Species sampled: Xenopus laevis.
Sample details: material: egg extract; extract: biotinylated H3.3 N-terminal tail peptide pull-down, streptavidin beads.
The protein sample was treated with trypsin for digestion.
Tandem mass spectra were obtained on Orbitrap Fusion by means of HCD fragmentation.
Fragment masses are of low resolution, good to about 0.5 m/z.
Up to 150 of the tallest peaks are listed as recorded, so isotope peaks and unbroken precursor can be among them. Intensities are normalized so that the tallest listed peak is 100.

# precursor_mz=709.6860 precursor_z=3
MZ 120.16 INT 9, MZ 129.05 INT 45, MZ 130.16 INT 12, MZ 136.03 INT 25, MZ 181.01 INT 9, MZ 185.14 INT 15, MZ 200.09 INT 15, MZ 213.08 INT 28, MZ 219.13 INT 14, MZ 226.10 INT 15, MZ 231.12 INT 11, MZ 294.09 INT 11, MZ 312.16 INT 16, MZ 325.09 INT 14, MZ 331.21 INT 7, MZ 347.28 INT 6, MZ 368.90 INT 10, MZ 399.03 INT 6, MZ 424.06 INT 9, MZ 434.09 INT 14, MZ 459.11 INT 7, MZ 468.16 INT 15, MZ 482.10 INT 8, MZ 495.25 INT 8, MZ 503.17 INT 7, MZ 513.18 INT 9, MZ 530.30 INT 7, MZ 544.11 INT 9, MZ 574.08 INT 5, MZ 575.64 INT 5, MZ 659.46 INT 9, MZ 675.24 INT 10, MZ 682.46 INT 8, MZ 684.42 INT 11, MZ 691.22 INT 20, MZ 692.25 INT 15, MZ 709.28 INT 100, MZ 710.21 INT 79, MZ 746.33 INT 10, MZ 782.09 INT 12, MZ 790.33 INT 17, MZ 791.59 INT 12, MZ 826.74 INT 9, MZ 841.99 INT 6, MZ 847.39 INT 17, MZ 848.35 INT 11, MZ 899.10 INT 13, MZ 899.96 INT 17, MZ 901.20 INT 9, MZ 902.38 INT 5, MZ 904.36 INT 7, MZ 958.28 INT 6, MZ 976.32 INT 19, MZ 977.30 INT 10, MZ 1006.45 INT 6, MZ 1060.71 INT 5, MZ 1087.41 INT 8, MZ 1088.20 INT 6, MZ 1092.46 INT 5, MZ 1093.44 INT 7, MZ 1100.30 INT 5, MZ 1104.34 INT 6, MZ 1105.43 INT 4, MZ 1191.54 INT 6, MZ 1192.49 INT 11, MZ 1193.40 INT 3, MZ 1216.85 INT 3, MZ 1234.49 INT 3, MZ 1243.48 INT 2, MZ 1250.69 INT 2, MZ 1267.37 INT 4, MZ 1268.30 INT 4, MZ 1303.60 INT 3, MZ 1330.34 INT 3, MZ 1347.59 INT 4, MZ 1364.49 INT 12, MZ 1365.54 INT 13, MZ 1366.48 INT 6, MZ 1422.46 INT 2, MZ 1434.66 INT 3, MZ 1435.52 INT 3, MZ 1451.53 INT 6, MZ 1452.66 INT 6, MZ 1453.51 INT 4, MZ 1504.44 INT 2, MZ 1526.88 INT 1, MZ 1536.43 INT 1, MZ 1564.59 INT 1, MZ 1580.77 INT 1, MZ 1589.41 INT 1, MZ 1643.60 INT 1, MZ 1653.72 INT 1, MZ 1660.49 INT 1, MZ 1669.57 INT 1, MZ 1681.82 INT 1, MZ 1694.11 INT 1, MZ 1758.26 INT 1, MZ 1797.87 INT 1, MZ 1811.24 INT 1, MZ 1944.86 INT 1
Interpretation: ETVFAKSPYQEYTDHLAK - confident
Modified residues: none
Chemical formula: C97H143N23O31
Cleavages seen: 12 of 17
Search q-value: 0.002
Neutral mass: 2126.036 Da
Peak assignments:
331.21 y3
468.16 y4
684.42 y6
847.39 y7
424.06 y7^2+
976.32 y8
1104.34 y9
368.90 y9^3+
1267.37 y10
1364.49 y11
1451.53 y12
790.33 y13^2+
1797.87 y15
231.12 b2
129.05 y1-H2O
200.09 y2-H2O
958.28 y8-H2O
1087.41 y9-NH3
1434.66 y12-NH3
213.08 b2-H2O
312.16 b3-H2O
459.11 b4-H2O
746.33 b7-NH3
503.17 b9-H2O^2+
544.11 y9-NH3^2+ or y9-H2O^2+
899.10 b15^2+ or y15^2+
120.16 imm(F)
136.03 imm(Y)
848.35 y7 isotope
977.30 y8 isotope
1105.43 y9 isotope
1268.30 y10 isotope
1365.54 y11 isotope
1435.52 y12-NH3 isotope
1452.66 y12 isotope